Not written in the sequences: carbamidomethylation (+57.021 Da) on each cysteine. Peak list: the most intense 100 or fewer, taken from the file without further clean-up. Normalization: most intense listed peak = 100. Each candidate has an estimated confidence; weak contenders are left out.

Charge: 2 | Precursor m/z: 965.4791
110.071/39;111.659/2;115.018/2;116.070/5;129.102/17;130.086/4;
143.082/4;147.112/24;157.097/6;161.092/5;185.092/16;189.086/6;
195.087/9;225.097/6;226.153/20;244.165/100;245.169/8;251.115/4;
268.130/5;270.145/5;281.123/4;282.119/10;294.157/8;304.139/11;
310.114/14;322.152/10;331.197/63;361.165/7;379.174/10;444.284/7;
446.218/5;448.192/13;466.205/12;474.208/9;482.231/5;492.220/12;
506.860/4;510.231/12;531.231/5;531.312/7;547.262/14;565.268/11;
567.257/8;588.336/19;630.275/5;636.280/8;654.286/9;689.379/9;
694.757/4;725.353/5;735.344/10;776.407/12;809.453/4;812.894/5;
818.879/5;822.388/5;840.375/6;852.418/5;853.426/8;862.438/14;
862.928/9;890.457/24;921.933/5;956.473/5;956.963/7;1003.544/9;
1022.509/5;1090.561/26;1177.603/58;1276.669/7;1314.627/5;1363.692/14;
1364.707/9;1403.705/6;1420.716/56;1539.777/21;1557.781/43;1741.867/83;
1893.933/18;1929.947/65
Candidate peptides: {"STPSHGSVSSLNSTGSLSPK": "99%"}
Modified residues: none
Elemental formula: C79H132N24O32
Monoisotopic mass: 1928.9439 Da
Error: -0.2 ppm
Share of listed intensity explained: 83%
Backbone bonds with an ion: 17 of 19
Order not shown by the fragments: S1-T2, P3-S4
Interpreted peaks:
110.07: immonium H
129.10: y1-H2O
130.09: y1-NH3
147.11: y1
157.10: int(PS-CO)
161.09: a2
185.09: int(PS)
189.09: b2
195.09: int(HG)
225.10: int(SH)
226.15: y2-H2O
244.17: y2
245.17: y2 M+1
268.13: b3-H2O
282.12: int(SHG)
304.14: int(PSH-H2O)
322.15: int(PSH)
331.20: y3
379.17: int(PSHG)
444.28: y4
466.21: int(PSHGS)
482.23: a5
492.22: b5-H2O
510.23: b5
531.31: y5
565.27: int(PSHGSV)
567.26: b6
588.34: y6
636.28: b7-H2O
654.29: b7
689.38: y7
735.34: b8-H2O
776.41: y8
840.38: b9
862.44: y18-H2O 2+
862.93: y18-NH3 2+
890.46: y9
956.47: prec-H2O 2+
956.96: prec-NH3 2+
1003.54: y10
1090.56: y11
1177.60: y12
1276.67: y13
1363.69: y14
1403.71: y15-NH3
1420.72: y15
1539.78: y16-H2O
1557.78: y16
1741.87: y18
1929.95: prec

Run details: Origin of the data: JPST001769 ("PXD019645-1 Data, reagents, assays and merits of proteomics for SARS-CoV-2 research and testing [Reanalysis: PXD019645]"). The protein sample was treated with trypsin for digestion. Instrument | Orbitrap Fusion Lumos.